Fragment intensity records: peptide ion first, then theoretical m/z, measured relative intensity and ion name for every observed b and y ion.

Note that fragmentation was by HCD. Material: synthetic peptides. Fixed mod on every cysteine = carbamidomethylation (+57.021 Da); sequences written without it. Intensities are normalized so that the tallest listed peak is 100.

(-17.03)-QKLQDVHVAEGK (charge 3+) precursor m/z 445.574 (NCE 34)
147.113 21 y1
204.134 100 y2
240.134 76 b2
241.142 7 b4^2
298.656 2 b5^2
320.674 72 y6^2
333.177 21 y3
353.218 38 b3
370.208 31 y7^2
404.214 71 y4
416.719 34 b7^2
427.722 15 y8^2
466.253 7 b8^2
481.277 10 b4
491.751 9 y9^2
501.772 4 b9^2
503.282 74 y5
548.293 14 y10^2
566.293 3 b10^2
594.804 1 b11^2
596.304 29 b5
640.341 32 y6
695.372 12 b6
739.410 8 y7
832.431 19 b7
854.437 17 y8
931.500 2 b8
982.495 3 y9

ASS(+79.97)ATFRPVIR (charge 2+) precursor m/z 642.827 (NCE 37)
159.076 5 b2
175.119 100 y1
288.203 4 y2
394.250 9 y6^2
444.774 8 y7^2
480.293 24 y8^2
484.324 66 y4
888.541 4 y7

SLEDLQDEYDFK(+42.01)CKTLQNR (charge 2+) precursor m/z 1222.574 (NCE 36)
175.119 30 y1
201.123 89 b2
330.166 15 b3
417.220 16 y3
445.193 72 b4
530.305 48 y4
558.277 11 b5
618.830 11 y9^2
631.352 63 y5
759.447 40 y6
919.478 73 y7
1089.583 51 y8
1236.652 100 y9
1351.679 39 y10
1514.742 42 y11
1643.785 29 y12
1758.812 15 y13

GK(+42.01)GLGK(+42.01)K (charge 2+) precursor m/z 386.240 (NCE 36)
147.113 51 y1
228.134 67 b2
285.156 19 b3
313.187 6 b6^2
317.218 61 y2
374.240 63 y3
398.240 20 b4
487.324 21 y4
544.345 100 y5

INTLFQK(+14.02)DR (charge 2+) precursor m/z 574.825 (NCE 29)
175.119 42 y1
228.134 28 b2
290.146 3 y2
329.182 30 b3
354.195 3 y5^2
410.737 13 y6^2
432.257 9 y3
461.261 54 y7^2
518.283 100 y8^2
560.315 20 y4
707.383 63 y5
717.393 2 b6
820.468 33 y6
921.515 65 y7
974.531 33 b8
1035.558 23 y8

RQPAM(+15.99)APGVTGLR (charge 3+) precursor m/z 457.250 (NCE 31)
175.119 10 y1
191.614 15 b3^2
227.132 33 b4^2
285.167 23 b2
300.650 29 b5^2
336.168 5 b6^2
345.224 10 y3
350.211 54 y7^2
446.272 29 y4
453.257 55 b4
543.292 2 y11^2
545.341 15 y5
600.292 40 b5
602.362 57 y6
607.322 13 y12^2
671.329 31 b6
699.415 100 y7
770.452 20 y8
825.404 6 b8
917.487 2 y9

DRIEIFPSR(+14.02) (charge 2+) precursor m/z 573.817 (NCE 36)
189.135 23 y1
272.135 8 b2
373.219 11 y3
385.219 1 b3
514.262 11 b4
516.303 100 y8^2
520.288 18 y4
627.346 10 b5
633.372 21 y5
762.414 21 y6
774.414 22 b6
875.499 19 y7
958.499 7 b8

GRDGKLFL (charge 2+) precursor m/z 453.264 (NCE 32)
132.102 14 y1
214.130 6 b2
257.640 4 b5^2
279.170 63 y2
314.182 37 b6^2
329.157 8 b3
386.178 6 b4
387.716 45 b7^2
514.273 100 b5
627.357 78 b6
774.426 12 b7

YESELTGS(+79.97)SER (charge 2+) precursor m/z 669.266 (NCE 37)
175.119 69 y1
293.113 100 b2
380.145 26 b3
391.194 30 y3
716.261 24 y6
829.345 11 y7
1045.420 14 y9

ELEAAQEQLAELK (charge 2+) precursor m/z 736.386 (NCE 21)
147.113 38 y1
243.134 34 b2
260.197 87 y2
372.177 44 b3
389.239 64 y3
443.214 27 b4
460.277 51 y4
479.764 6 y8^2
514.251 33 b5
515.282 9 y9^2
550.801 12 y10^2
573.361 32 y5
615.322 37 y11^2
642.309 19 b6
671.864 8 y12^2
701.419 34 y6
771.352 12 b7
830.462 71 y7
899.411 11 b8
958.520 100 y8
1012.495 23 b9
1029.557 89 y9
1083.532 25 b10
1100.595 74 y10
1212.574 26 b11
1229.637 37 y11
1325.658 11 b12

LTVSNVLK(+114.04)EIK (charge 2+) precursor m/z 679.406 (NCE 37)
147.113 27 y1
215.139 68 b2
260.197 20 y2
314.207 3 b3
389.239 21 y3
401.239 3 b4
515.282 3 b5
522.806 3 y8^2
614.351 6 b6
631.377 77 y4
727.435 1 b7
744.461 88 y5
843.530 37 y6
957.573 36 y7
969.573 2 b8
1044.605 100 y8
1098.615 2 b9
1143.673 34 y9
1244.721 9 y10

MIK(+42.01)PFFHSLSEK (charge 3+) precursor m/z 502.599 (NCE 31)
147.113 16 y1
245.132 27 b2
276.155 6 y2
350.685 8 y6^2
363.187 12 y3
415.237 31 b3
424.219 7 y7^2
476.271 7 y4
497.753 13 y8^2
546.280 100 y9^2
563.304 29 y5
631.332 95 y10^2
659.359 2 b5
687.874 4 y11^2
700.362 29 y6
847.431 32 y7
994.499 23 y8
1091.552 60 y9